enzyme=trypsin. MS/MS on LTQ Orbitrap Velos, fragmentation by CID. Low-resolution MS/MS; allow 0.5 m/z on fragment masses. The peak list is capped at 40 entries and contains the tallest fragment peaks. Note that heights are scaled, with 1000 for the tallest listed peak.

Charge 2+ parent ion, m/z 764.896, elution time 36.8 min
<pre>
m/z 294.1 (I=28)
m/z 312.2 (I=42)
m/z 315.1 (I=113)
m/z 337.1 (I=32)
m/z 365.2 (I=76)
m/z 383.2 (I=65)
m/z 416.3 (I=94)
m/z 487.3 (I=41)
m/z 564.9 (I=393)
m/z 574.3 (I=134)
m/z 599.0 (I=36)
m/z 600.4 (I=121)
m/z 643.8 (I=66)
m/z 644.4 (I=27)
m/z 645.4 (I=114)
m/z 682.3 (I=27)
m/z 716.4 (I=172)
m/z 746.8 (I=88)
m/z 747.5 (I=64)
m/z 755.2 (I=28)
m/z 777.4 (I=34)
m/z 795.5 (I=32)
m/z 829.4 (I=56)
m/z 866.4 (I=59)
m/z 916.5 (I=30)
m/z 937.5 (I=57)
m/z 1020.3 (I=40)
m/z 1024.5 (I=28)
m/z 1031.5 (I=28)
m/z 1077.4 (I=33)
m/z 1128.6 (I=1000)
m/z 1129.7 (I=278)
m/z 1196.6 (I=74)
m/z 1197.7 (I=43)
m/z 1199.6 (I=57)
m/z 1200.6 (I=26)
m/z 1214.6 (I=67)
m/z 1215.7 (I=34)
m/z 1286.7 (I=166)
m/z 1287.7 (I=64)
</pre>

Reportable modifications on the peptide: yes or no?
No modification to report.

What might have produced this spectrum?
EISAPDSLAASATPAK
Est. probability: 0.99
Runners-up: none

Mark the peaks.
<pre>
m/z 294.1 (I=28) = ?
m/z 312.2 (I=42) = b(3)-H2O
m/z 315.1 (I=113) = y(3)
m/z 337.1 (I=32) = ?
m/z 365.2 (I=76) = ?
m/z 383.2 (I=65) = b(4)-H2O
m/z 416.3 (I=94) = y(4)
m/z 487.3 (I=41) = y(5)
m/z 564.9 (I=393) = y(12)²⁺
m/z 574.3 (I=134) = y(6)
m/z 599.0 (I=36) = ?
m/z 600.4 (I=121) = y(13)²⁺
m/z 643.8 (I=66) = y(14)²⁺
m/z 644.4 (I=27) = ?
m/z 645.4 (I=114) = y(7)
m/z 682.3 (I=27) = b(7)-H2O
m/z 716.4 (I=172) = y(8)
m/z 746.8 (I=88) = ?
m/z 747.5 (I=64) = ?
m/z 755.2 (I=28) = ?
m/z 777.4 (I=34) = ?
m/z 795.5 (I=32) = b(8)-H2O
m/z 829.4 (I=56) = y(9)
m/z 866.4 (I=59) = b(9)-H2O
m/z 916.5 (I=30) = y(10)
m/z 937.5 (I=57) = b(10)-H2O
m/z 1020.3 (I=40) = ?
m/z 1024.5 (I=28) = b(11)-H2O
m/z 1031.5 (I=28) = y(11)
m/z 1077.4 (I=33) = ?
m/z 1128.6 (I=1000) = y(12)
m/z 1129.7 (I=278) = y(12) 13C
m/z 1196.6 (I=74) = b(13)-H2O
m/z 1197.7 (I=43) = b(13)-H2O 13C
m/z 1199.6 (I=57) = y(13)
m/z 1200.6 (I=26) = y(13) 13C
m/z 1214.6 (I=67) = b(13)
m/z 1215.7 (I=34) = b(13) 13C
m/z 1286.7 (I=166) = y(14)
m/z 1287.7 (I=64) = y(14) 13C
</pre>

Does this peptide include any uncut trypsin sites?
Zero missed sites.